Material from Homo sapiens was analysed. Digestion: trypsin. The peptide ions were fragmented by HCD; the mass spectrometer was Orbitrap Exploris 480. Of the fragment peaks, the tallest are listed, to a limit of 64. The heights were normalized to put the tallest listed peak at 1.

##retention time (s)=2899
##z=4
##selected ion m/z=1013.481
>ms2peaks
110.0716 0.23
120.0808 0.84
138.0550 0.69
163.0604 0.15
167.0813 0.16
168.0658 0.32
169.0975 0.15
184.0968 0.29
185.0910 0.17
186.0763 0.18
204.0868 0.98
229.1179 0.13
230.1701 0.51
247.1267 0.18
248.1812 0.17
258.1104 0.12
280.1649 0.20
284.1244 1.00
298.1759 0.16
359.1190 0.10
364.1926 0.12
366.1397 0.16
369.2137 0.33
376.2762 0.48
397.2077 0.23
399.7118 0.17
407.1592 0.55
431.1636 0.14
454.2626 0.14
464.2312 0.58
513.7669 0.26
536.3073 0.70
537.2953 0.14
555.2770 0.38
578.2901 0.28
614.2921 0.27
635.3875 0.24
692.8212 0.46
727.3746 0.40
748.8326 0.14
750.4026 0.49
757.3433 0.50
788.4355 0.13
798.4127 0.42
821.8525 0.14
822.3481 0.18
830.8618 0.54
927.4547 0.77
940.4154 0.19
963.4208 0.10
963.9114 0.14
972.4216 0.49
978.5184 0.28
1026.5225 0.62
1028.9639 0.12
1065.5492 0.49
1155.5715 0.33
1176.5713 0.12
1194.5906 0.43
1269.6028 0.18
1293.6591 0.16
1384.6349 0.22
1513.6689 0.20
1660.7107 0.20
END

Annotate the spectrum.
376.28: y1 +K[TMT6plex] | 536.31: y2 +C[Carbamidomethyl] | 750.40: y4 +DV | 978.52: y5 +K[Succinyl] | 1065.55: y6 +S | 1194.59: y7 +E | 1293.66: y8 +V | 454.26: b2 +[TMT6plex]-SH | 614.29: b3 +C[Carbamidomethyl] | 727.37: b4 +I | 364.19: b4^2 | 798.41: b5 +A | 399.71: b5^2 | 927.45: b6 +E | 464.23: b6^2 | 1026.52: b7 +V | 513.77: b7^2 | 1155.57: b8 +E | 578.29: b8^2 | 1269.60: b9 +N | 1384.63: b10 +D | 692.82: b10^2 | 1513.67: b11 +E | 757.34: b11^2 | 1660.71: b12 +M[Oxidation] | 830.86: b12^2 | 972.42: b15^2 +PAD | 1028.96: b16^2 +L | 1176.57: y7-18 | 748.83: b11-17^2 | 821.85: b12-18^2 | 822.35: b12-17^2 | 963.42: b15-18^2 | 963.91: b15-17^2 | 167.08: int. PS-18 | 169.10: int. PA | 185.09: int. PS | 229.12: int. EV | 258.11: int. AAD | 280.16: int. LPS-18 | 284.12: int. PAD | 298.18: int. LPS | 359.12: int. END | 369.21: int. PSLA | 397.21: int. PADL | 431.16: int. M[Oxidation]PAD | 555.28: int. PSLAAD | 110.07: H immonium | 120.08: F immonium | 230.17: whole tag

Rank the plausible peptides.
[TMT6plex]-SHC[Carbamidomethyl]IAEVENDEM[Oxidation]PADLPSLAADFVESK[Succinyl]DVC[Carbamidomethyl]K[TMT6plex]
Assignment confidence: probable, 85%

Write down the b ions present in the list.
b2, b3, b4, b5, b6, b7, b8, b9, b10, b11, b12, b15 and b16.

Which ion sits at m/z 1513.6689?
m/z 1513.6689 = b11; the first 11 residues (SHCIAEVENDE), charge 1+.

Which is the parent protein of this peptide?
Albumin (ALB, P02768), residues 311 to 341.

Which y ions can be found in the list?
y1, y2, y4, y5, y6, y7 and y8.